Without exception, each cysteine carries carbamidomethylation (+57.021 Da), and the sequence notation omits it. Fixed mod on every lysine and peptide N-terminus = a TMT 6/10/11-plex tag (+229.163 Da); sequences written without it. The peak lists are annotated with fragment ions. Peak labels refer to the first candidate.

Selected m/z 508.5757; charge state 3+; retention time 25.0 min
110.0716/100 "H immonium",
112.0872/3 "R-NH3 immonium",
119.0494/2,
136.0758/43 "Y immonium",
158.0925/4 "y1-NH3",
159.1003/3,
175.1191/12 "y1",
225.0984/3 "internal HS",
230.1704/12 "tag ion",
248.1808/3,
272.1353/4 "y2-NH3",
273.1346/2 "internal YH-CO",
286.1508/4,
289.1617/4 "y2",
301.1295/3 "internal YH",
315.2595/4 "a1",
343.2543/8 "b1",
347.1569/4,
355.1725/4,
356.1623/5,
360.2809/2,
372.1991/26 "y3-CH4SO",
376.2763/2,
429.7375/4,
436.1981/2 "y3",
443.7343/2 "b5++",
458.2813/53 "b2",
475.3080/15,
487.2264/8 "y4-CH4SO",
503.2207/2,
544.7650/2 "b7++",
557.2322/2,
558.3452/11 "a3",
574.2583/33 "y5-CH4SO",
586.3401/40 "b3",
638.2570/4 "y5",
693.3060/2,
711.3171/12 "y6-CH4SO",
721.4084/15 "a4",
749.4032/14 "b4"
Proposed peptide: LDQYHSDM[Oxidation]NR
Confidence in the match: very strong
Precursor mass error: +1.0 ppm | Source protein: Small heat shock protein, putative (PF3D7_1304500, Q8IES0) | Position in protein: 39-48 | Order not fixed by the main ion series: S6-D7

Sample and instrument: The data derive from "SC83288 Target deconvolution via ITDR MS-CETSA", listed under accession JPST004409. Organism: Plasmodium falciparum. Recorded for this sample: run type: fraction series; material: live cells; treatment: SC83288 dose series and vehicle (DMSO); thermal challenge temperature: 37 °C; TMT channels: 10-point SC83288 concentration range and DMSO; fraction: 8. Proteins were proteolysed with trypsin. The mass spectrometer used was Q Exactive, with HCD as the fragmentation method.